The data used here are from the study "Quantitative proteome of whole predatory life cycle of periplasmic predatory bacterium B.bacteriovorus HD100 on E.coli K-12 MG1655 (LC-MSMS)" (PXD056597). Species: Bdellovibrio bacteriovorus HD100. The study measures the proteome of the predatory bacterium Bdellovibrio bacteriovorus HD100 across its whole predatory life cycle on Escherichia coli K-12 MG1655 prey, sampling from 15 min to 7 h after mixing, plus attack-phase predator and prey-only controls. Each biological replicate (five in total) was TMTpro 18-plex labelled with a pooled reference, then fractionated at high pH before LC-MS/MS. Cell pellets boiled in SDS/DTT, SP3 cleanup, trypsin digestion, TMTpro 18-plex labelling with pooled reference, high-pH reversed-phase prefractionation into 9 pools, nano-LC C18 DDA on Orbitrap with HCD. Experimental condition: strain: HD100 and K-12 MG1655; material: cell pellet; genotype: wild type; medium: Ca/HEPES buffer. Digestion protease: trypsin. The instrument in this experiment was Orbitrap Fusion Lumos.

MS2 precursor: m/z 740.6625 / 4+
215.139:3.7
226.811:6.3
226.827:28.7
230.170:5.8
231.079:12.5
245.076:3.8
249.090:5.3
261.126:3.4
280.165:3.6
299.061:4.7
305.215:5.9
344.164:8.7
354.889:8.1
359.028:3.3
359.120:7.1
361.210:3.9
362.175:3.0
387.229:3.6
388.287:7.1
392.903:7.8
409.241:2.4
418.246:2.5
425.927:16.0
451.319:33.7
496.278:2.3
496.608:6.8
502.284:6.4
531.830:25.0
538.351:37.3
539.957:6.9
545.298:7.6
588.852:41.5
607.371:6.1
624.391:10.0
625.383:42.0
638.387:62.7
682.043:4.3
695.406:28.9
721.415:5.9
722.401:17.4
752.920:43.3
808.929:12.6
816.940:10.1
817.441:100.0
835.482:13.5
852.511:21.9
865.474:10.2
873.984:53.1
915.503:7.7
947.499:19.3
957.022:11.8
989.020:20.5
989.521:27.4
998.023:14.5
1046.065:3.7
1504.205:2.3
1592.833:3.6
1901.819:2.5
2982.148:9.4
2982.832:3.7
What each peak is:
- internal TL, 215.139
- internal M[+15.9949]T-H2O, 231.079
- internal DE, 245.076
- internal M[+15.9949]T, 249.090
- internal LM[+15.9949], 261.126
- tag ion, 305.215
- internal LM[+15.9949]T-H2O, 344.164
- internal NDE, 359.120
- y4-H2O++, 361.210
- internal LM[+15.9949]T, 362.175
- y5-NH3++, 418.246
- y1+, 451.319
- b4++, 531.830
- y2+, 538.351
- b5++, 588.852
- y3-H2O+, 607.371
- y3+, 625.383
- b6++, 638.387
- b7++, 695.406
- y4-H2O+, 721.415
- y4-NH3+, 722.401
- b8++, 752.920
- b9-NH3++, 808.929
- b9++, 817.441
- y5-NH3+, 835.482
- y5+, 852.511
- b10-NH3++, 865.474
- b10++, 873.984
- b11++, 947.499
- b12-H2O++, 989.020
- b12-H2O++ isotope, 989.521
- b12++, 998.023
Proposed peptide: [+304.2071]-PNNK[+304.2071]NVNDELM[+15.9949]TLLNSSK[+304.2071]
Estimated confidence: almost certain, 99%
Chemical formula: C108[13C]21H218N28[15N]6O41S; Mass error: -1.9 ppm; Intensity explained: 78%; Cleavages seen: 13 of 17; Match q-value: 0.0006; Protein match: Iron-containing redox enzyme family protein (Bd2464, Q6MKD5); Location: 2-19; Taxon: Bdellovibrio bacteriovorus; Residues the ladder does not order: P1-K4, L14-N15